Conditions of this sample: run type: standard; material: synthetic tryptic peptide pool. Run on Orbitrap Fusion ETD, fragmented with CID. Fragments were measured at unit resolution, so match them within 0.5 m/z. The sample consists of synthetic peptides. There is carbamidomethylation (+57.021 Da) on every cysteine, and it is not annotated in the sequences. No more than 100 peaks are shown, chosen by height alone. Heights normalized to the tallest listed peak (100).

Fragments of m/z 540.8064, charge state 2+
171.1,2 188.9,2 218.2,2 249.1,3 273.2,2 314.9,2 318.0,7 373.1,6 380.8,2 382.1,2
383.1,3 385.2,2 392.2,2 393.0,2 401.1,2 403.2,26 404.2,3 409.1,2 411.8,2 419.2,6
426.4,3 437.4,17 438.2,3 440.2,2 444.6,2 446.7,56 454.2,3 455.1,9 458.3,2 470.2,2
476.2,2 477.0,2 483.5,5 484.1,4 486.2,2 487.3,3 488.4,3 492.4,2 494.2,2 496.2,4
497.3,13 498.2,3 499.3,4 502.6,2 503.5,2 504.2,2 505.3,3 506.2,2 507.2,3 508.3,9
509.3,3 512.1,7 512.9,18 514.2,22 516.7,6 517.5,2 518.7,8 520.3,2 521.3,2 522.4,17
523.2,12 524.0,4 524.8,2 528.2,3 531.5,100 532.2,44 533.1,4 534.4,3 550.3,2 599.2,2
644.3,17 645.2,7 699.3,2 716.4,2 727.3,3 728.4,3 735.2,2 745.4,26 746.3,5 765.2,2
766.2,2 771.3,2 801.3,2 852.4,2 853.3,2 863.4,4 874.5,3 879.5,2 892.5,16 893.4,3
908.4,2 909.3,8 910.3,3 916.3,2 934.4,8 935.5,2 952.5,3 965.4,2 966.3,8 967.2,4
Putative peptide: STFTLKGQAK (high, 99%)
Bond coverage: 8 of 9; Precursor neutral mass: 1079.598 Da; Cleavage: one end was not made by the enzyme; Order not shown by the fragments: G7-Q8
Matched peaks: 218.2: y2, 403.2: y4, 644.3: y6, 745.4: y7, 892.5: y8, 446.7: y8++, 497.3: y9++, 188.9: b2, 550.3: b5, 863.4: b8, 934.4: b9, 514.2: y5-NH3, 874.5: y8-H2O, 318.0: b3-H2O, 419.2: b4-H2O, 916.3: b9-H2O, 409.1: a4, 531.5: parent-H2O++, 404.2: y4 isotope, 645.2: y6 isotope, 746.3: y7 isotope, 893.4: y8 isotope, 935.5: b9 isotope